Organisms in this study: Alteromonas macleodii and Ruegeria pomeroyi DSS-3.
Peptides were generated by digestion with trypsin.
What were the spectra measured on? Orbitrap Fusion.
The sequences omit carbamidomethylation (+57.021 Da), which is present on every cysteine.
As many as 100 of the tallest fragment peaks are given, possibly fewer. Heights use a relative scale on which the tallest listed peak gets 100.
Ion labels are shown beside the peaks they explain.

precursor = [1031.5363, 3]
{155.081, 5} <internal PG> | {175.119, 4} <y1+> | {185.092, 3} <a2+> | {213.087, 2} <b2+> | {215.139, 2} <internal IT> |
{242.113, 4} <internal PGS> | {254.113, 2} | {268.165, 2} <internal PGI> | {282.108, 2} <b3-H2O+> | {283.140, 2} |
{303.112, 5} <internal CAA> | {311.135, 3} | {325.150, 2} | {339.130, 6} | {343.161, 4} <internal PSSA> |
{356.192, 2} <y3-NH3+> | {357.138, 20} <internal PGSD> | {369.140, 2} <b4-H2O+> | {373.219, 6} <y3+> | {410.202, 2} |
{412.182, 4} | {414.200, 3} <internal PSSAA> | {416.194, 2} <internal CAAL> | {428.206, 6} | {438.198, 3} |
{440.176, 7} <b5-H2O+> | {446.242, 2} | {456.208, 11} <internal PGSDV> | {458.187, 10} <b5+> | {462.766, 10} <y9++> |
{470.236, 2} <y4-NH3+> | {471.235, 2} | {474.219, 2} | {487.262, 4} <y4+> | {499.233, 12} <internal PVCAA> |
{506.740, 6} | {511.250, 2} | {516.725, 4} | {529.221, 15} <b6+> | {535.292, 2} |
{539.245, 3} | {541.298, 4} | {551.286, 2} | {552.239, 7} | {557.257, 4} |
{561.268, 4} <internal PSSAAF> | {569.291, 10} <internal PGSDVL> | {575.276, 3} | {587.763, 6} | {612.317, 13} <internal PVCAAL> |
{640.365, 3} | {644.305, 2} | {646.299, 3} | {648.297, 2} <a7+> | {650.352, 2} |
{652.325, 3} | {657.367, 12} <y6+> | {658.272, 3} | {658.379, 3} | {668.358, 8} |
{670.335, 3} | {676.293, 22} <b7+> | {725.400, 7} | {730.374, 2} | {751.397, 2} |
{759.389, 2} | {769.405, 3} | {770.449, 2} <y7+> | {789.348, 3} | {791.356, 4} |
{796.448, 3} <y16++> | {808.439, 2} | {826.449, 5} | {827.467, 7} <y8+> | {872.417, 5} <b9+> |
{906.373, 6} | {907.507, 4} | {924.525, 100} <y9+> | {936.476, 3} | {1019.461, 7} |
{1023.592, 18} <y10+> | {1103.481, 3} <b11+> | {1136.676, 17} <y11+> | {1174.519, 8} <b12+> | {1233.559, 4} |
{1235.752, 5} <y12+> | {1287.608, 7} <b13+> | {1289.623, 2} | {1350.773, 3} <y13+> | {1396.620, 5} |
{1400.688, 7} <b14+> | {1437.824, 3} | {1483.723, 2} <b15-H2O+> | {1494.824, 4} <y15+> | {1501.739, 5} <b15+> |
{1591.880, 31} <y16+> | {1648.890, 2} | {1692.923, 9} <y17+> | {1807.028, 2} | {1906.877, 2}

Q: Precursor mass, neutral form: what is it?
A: It is 3091.587 Da, since (m/z − 1.00728) × 3 gives that value.

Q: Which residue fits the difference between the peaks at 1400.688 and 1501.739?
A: Taking the difference yields 101.051, in agreement with threonine (T), residue mass 101.048.

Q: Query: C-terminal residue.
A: Arginine [R].

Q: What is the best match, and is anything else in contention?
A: DPSSAAFPVCAALITPGSDVLVPGIGLNPTR (firm, 99%)
Probably mixed in: ATLEMALMGDGVPANEVYDVLDTDEGVDR, charge 3, m/z 1032.48; its peaks: 575.276 [y5+], 791.356 [y7+], 906.373 [y8+], 1019.461 [y9+], 1233.559 [y11+], 1396.620 [y12+]